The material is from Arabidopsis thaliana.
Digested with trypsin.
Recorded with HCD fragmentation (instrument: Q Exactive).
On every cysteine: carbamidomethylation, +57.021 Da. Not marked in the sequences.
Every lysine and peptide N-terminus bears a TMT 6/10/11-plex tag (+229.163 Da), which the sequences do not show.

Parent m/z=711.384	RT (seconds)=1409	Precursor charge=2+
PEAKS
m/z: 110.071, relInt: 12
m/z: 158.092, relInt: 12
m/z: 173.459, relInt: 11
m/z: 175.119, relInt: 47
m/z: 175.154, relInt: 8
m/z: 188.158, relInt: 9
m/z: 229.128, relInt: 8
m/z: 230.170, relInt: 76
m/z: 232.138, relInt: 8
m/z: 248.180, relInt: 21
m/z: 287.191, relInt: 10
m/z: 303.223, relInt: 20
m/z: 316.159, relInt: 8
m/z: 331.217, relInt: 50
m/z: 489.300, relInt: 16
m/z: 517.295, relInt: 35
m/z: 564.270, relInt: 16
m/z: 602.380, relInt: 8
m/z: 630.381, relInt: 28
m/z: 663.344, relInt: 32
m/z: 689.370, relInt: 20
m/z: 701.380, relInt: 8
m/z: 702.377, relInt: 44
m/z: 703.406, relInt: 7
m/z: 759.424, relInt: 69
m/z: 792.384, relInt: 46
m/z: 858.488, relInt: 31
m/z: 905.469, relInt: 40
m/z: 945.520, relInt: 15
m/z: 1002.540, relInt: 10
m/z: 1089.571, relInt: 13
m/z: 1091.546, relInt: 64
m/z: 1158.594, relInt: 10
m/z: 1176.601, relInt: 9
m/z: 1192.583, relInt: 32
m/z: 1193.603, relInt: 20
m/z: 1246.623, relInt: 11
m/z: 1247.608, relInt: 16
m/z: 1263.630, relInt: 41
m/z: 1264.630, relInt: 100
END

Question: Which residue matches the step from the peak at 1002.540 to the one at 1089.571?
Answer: Gap 87.031: serine (S), residue mass 87.032.

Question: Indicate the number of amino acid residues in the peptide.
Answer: The peptide is 11 residues long.

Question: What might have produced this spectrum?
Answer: TWIEVSGSSAR (almost certain, 99%)

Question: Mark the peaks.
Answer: 158.09 = y1-NH3; 175.12 = y1; 229.13 = y2-NH3; 230.17 = cleaved tag; 303.22 = a1; 316.16 = y3-NH3; 331.22 = b1; 489.30 = a2; 517.30 = b2; 564.27 = y6; 602.38 = a3; 630.38 = b3; 663.34 = y7; 702.38 = p-H2O^2; 759.42 = b4; 792.38 = y8; 858.49 = b5; 905.47 = y9; 945.52 = b6; 1002.54 = b7; 1089.57 = b8; 1091.55 = y10; 1158.59 = b9-H2O; 1176.60 = b9

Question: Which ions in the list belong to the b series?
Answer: b1, b2, b3, b4, b5, b6, b7, b8 and b9.